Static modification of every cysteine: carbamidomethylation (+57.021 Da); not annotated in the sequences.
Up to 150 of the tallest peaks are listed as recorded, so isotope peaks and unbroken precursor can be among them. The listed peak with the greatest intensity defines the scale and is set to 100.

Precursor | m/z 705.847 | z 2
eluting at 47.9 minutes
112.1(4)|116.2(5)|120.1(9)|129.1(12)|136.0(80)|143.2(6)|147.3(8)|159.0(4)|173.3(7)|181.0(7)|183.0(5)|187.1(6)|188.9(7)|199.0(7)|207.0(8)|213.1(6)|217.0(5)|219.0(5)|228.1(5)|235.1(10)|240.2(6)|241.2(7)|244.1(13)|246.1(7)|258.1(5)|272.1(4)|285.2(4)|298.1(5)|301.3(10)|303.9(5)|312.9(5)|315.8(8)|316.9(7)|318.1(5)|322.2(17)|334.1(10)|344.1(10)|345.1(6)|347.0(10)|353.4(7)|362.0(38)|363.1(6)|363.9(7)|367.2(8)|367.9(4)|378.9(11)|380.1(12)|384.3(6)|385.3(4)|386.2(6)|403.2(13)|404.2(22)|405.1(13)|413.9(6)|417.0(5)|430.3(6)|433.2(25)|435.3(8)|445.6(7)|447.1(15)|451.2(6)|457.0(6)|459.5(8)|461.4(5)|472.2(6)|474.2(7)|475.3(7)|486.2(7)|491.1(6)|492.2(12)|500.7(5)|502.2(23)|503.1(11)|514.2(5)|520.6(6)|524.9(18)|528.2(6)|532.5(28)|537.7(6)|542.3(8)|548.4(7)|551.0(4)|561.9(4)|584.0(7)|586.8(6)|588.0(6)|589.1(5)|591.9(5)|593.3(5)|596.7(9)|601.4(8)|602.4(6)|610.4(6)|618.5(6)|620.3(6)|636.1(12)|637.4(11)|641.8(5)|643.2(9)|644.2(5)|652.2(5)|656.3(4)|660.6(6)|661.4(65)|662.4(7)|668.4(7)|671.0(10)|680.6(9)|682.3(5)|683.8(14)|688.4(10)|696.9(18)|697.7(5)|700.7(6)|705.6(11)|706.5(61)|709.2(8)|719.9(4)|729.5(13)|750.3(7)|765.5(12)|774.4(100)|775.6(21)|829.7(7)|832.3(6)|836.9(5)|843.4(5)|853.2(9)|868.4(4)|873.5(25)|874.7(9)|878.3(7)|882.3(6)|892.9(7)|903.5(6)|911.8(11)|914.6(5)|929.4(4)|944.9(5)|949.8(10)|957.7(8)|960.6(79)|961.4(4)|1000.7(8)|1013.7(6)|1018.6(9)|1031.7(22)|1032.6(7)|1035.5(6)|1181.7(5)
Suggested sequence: ESYASVIEQGTAR
ID confidence: 0.99
Runners-up: n/a
Matched intensity: 33%
Bonds covered: 9 of 12
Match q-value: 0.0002
Neutral mass: 1409.679 Da
Residues the ladder does not order: E1-Y3, A12-R13
Annotation: y2+ = 246.1, y3+ = 347.0, y4+ = 404.2, y5+ = 532.5, y6+ = 661.4, y7+ = 774.4, y8+ = 873.5, y9+ = 960.6, y10+ = 1031.7, b3+ = 380.1, b4+ = 451.2, b7+ = 750.3, y10-H2O+ = 1013.7, b4-H2O+ = 433.2, precursor-H2O++ = 696.9, imm(Y) = 136.0, y6+ 13C = 662.4, y9+ 13C = 961.4, y10+ 13C = 1032.6

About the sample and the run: Source organism: Methylorubrum extorquens PA1. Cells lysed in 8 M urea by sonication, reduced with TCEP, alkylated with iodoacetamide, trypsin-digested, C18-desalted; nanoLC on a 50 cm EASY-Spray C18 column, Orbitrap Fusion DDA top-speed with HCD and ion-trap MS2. Sample details: strain: PA1; material: bacterial cells. Enzyme: trypsin. Peptides were fragmented with HCD and the spectra were recorded on Orbitrap Fusion. Fragment m/z values are accurate only to about 0.5.